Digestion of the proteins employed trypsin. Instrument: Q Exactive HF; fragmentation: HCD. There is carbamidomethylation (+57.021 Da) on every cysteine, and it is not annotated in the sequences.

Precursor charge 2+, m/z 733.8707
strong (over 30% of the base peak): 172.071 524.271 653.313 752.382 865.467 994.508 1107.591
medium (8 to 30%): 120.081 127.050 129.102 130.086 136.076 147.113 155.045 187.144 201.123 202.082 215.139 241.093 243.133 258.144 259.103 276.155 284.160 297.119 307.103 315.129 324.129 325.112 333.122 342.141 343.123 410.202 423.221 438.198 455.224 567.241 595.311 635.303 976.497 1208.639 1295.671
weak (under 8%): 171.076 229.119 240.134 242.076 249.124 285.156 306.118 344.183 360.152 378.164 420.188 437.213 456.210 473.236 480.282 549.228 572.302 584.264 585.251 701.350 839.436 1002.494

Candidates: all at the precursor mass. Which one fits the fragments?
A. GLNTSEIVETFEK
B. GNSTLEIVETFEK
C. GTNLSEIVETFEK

B
Looking at matched b and y ions, we get 10 for A, 15 for B and 9 for C.

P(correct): 99%
Peak assignments:
m/z 147.113: y1
m/z 276.155: y2
m/z 423.221: y3
m/z 524.271: y4
m/z 653.313: y5
m/z 752.382: y6
m/z 865.467: y7
m/z 994.508: y8
m/z 1107.591: y9
m/z 1208.639: y10
m/z 1295.671: y11
m/z 172.071: b2
m/z 259.103: b3
m/z 360.152: b4
m/z 473.236: b5
m/z 129.102: y1-H2O
m/z 130.086: y1-NH3
m/z 258.144: y2-H2O
m/z 635.303: y5-H2O
m/z 976.497: y8-H2O
m/z 155.045: b2-NH3
m/z 241.093: b3-H2O
m/z 242.076: b3-NH3
m/z 342.141: b4-H2O
m/z 343.123: b4-NH3
m/z 455.224: b5-H2O
m/z 456.210: b5-NH3
m/z 584.264: b6-H2O
m/z 585.251: b6-NH3
m/z 187.144: int. TL-CO
m/z 201.123: int. VE-CO
m/z 202.082: int. NS
m/z 215.139: int. TL
m/z 229.119: int. VE
m/z 243.133: int. LE
m/z 249.124: int. TF
m/z 344.183: int. TLE
m/z 378.164: int. ETF
m/z 120.081: immonium F